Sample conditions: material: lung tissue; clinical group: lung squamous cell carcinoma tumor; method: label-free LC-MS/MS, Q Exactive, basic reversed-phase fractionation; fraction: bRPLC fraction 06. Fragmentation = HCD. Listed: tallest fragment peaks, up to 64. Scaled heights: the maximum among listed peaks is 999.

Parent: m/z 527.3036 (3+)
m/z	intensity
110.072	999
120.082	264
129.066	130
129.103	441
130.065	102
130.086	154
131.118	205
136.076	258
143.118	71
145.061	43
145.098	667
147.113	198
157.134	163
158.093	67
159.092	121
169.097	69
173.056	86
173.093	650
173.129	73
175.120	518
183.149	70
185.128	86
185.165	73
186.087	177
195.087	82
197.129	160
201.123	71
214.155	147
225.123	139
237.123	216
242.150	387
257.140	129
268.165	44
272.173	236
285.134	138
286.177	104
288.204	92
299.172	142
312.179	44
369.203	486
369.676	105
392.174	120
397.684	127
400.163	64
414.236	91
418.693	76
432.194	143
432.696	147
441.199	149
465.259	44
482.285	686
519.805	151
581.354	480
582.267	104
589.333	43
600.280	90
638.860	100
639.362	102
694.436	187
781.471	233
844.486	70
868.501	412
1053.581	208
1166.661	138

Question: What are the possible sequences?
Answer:
1. TALQLGQSSLVLGHR, very strong, 99%

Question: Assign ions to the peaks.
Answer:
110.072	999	immonium H
120.082	264	unassigned
129.066	130	unassigned
129.103	441	unassigned
130.065	102	unassigned
130.086	154	unassigned
131.118	205	unassigned
136.076	258	unassigned
143.118	71	unassigned
145.061	43	unassigned
145.098	667	a2
147.113	198	unassigned
157.134	163	int. AL-CO
158.093	67	y1-NH3
159.092	121	unassigned
169.097	69	unassigned
173.056	86	unassigned
173.093	650	b2
173.129	73	int. SL-CO
175.120	518	y1
183.149	70	unassigned
185.128	86	int. AL
185.165	73	unassigned
186.087	177	int. GQ
195.087	82	int. GH
197.129	160	unassigned
201.123	71	int. SL
214.155	147	int. LQ-CO
225.123	139	unassigned
237.123	216	unassigned
242.150	387	int. LQ
257.140	129	unassigned
268.165	44	b3-H2O
272.173	236	unassigned
285.134	138	unassigned
286.177	104	b3
288.204	92	unassigned
299.172	142	int. QLG
312.179	44	y2
369.203	486	y3
369.676	105	unassigned
392.174	120	unassigned
397.684	127	unassigned
400.163	64	unassigned
414.236	91	b4
418.693	76	unassigned
432.194	143	unassigned
432.696	147	unassigned
441.199	149	unassigned
465.259	44	y4-NH3
482.285	686	y4
519.805	151	unassigned
581.354	480	y5
582.267	104	unassigned
589.333	43	unassigned
600.280	90	unassigned
638.860	100	y12-H2O 2+
639.362	102	y12-H2O 2+ M+1
694.436	187	y6
781.471	233	y7
844.486	70	unassigned
868.501	412	y8
1053.581	208	y10
1166.661	138	y11

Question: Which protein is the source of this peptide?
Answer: Nuclear pore membrane glycoprotein 210 (NUP210, Q8TEM1), residues 311 to 325.

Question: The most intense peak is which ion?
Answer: m/z 110.072 corresponds to immonium H, i.e. the immonium ion of histidine.

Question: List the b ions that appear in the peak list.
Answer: b2, b3 and b4.